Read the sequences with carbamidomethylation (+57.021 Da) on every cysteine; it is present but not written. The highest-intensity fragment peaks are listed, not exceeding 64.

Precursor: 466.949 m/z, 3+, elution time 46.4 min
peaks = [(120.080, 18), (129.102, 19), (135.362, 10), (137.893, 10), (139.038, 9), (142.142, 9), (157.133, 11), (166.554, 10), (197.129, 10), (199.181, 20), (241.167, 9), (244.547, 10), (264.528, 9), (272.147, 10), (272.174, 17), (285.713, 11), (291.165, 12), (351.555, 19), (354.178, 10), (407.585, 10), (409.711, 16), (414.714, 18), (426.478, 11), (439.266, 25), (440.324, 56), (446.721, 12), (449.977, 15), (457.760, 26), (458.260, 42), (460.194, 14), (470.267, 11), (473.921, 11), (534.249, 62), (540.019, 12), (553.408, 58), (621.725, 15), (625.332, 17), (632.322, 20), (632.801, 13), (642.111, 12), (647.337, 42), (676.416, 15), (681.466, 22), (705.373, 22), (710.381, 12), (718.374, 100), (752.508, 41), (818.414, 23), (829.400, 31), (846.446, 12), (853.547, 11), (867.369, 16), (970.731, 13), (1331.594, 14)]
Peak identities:
291.165	y3 +GSK
534.249	y5 +DQ
647.337	y6 +I
718.374	y7 +A
440.324	b4
553.408	b5 +L
681.466	b6 +Q
752.508	b7 +A
129.102	y1-H2O
829.400	y8-NH3
414.714	y8-H2O++
Candidate sequences:
* KVVILQAIDQGSK | almost certain, 99%
PTMs: none; Elemental formula: C62H111N17O19; Calculated monoisotopic mass: 1397.8242 Da; Share of listed intensity explained: 43%; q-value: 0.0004; Protein match: Large ribosomal subunit protein eL27A (rpl2701, O14388); Taxon: Schizosaccharomyces pombe; Stretches of unproven order: K1-I4, D9-Q10, G11-K13

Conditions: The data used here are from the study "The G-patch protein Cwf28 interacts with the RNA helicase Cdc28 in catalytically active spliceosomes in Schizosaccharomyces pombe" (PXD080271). Material from Schizosaccharomyces pombe was analysed. The study asks which proteins associate with the essential fission yeast G-patch protein Cwf28, to place it within the spliceosome. Native Cwf28-containing complexes were isolated by tandem affinity purification from a TAP-tagged strain and identified by LC-MS/MS. Two biological replicates were each measured in technical duplicate, with no control pulldown. Sample details: strain: h- cwf28-TAP::KanMX4; genotype: Cwf28 C-terminally TAP-tagged; material: tandem affinity purification eluate from cells; treatment: bait: Cwf28-TAP; medium: YE + 5S, 32 °C; extract: tandem affinity purification, tryptic digest. Proteins were subjected to digestion with trypsin. Recorded with HCD fragmentation (instrument: LTQ Orbitrap Elite).